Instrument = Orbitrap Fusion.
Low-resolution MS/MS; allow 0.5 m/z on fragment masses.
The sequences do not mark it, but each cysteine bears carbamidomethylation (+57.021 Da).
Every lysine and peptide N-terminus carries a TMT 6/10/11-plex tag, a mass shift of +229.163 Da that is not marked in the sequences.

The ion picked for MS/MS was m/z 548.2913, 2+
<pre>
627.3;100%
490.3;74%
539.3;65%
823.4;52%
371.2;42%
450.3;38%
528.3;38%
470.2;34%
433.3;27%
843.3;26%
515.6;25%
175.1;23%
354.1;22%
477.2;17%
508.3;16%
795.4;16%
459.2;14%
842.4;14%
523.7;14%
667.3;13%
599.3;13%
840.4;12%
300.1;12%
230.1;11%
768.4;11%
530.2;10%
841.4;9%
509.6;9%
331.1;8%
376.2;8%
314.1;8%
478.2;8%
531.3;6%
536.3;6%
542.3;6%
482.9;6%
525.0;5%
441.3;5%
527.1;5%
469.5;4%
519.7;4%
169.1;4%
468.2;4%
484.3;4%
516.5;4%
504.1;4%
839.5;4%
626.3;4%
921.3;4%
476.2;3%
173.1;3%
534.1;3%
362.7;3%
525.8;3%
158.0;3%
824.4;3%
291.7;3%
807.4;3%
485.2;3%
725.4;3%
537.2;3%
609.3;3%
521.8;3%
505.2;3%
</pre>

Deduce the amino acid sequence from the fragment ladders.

For precursor m/z 548.2913 and charge 2+: neutral mass 1094.568 Da.

The y ions, taken from the C-terminus, build up from water plus a proton (19.018):
y1 175.1: +156.1 = R
y3 371.2: +196.1 = a gap consistent with P + V
y4 470.2: +99.0 = V
Going from the last y ion to the whole peptide (MH+): 625.4 = a gap (residues unknown)

b series, read from the N-terminus, beginning at a proton (1.007):
b1 331.1: +330.1 = T with the terminal +229.16
b2 459.2: +128.1 = Q
b? 626.3: +167.1 = a gap (residues unknown)
b? 725.4: +99.1 = V
b? 921.3: +195.9 = a gap consistent with P + V
Last b ion to MH+ minus water: 156.3 = R

That gives TQ(167.1 Da)V(195.9 Da)R; these steps do not settle the rest.

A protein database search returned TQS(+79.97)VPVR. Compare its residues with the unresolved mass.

167.1 Da is S(+79.97), whose residues add up to 166.998.
195.9 Da is PV, whose residues add up to 196.121.
Its calculated mass is 1094.569 Da, and the precursor gives 1094.568.

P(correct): 0.98
Identified fragments: 158.0 y1-17, 175.1 y1, 331.1 b1, 354.1 y3-17, 371.2 y3, 441.3 b2-18, 459.2 b2, 470.2 y4, 528.3 b3-98, 609.3 b3-17, 626.3 b3, 627.3 b4-98, 667.3 y6-98, 725.4 b4, 823.4 b6-98, 824.4 b6-98+i, 921.3 b6